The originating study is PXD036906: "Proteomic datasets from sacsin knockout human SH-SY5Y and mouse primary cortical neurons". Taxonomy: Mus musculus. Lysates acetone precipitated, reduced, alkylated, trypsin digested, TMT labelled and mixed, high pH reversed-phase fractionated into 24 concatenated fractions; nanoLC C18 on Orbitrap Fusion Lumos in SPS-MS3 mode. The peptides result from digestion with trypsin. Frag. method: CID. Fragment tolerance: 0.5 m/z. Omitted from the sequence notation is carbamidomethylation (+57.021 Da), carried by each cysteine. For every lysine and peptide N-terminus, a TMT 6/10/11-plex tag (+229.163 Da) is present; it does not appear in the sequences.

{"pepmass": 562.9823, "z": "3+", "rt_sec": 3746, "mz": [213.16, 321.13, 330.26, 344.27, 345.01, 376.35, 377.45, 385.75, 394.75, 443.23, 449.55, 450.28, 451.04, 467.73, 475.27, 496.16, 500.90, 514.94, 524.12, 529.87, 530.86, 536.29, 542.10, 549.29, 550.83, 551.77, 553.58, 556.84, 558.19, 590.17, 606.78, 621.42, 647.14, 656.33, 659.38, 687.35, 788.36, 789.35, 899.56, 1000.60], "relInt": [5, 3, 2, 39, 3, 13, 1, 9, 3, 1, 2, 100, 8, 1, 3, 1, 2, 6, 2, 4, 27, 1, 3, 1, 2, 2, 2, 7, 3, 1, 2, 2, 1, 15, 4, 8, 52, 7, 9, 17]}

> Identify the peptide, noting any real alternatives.
* SQITEPDPDVK (confidence 99%)

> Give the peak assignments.
y1+ 376.35
y2+ 475.27
y4+ 687.35
y4++ 344.27
y6+ 899.56
y6++ 450.28
y7++ 514.94
b3+ 558.19
b4+ 659.38
b5+ 788.36
b5++ 394.75
b7+ 1000.60
b9++ 606.78
b10++ 656.33
b5-H2O++ 385.75
y1+ 13C 377.45
b5+ 13C 789.35